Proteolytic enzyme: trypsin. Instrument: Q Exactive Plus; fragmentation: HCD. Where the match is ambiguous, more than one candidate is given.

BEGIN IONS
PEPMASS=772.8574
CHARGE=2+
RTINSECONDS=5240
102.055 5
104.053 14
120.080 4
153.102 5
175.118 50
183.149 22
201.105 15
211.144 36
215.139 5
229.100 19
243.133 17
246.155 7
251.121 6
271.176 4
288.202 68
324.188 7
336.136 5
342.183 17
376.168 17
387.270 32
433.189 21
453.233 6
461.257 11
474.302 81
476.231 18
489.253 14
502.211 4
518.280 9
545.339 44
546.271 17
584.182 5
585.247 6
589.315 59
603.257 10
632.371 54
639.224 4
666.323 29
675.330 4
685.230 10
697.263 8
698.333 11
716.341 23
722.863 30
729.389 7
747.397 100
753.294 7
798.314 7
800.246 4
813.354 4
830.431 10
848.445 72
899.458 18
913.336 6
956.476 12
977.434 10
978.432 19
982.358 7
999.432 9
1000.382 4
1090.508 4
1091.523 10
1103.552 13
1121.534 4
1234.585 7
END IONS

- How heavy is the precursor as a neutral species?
  M = (m/z − 1.00728) × 2 = 1543.700 Da.

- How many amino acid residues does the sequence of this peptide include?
  14 residues.

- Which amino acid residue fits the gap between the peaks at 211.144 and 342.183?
  With a residue mass of 131.040, methionine (M) matches the gap of 131.039.

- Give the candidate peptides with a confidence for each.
  LPMFGC(triox)TDSASVLR [good]

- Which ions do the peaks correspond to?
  {"y_7": 747.40, "y_4": 474.30, "y_8": 848.45, "y_2": 288.20, "y_6": 632.37, "y_1": 175.12, "y_5": 545.34, "b_2": 211.14, "y_3": 387.27, "a_2": 183.15, "PMFG internal": 433.19, "PM internal": 229.10, "b_5": 546.27, "b_3": 342.18, "PMF internal": 376.17, "PM-CO internal": 201.11, "b_4": 489.25, "Imm-M": 104.05, "a_4": 461.26, "y_8-H2O": 830.43, "PMFGC(triox)T internal": 685.23, "a_5": 518.28, "y_9": 999.43, "b_6": 697.26, "b_7": 798.31, "y_7-H2O": 729.39, "b_9-H2O": 982.36, "b_8": 913.34, "MFG internal": 336.14, "PMFGC(triox) internal": 584.18, "y_2-NH3": 271.18, "Imm-F": 120.08}

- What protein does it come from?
  Ribulose bisphosphate carboxylase small subunit domain-containing protein (Mp_4g06040, A0AAF6B6U5), residues 130 to 143; number of other genes with the same peptide: 1.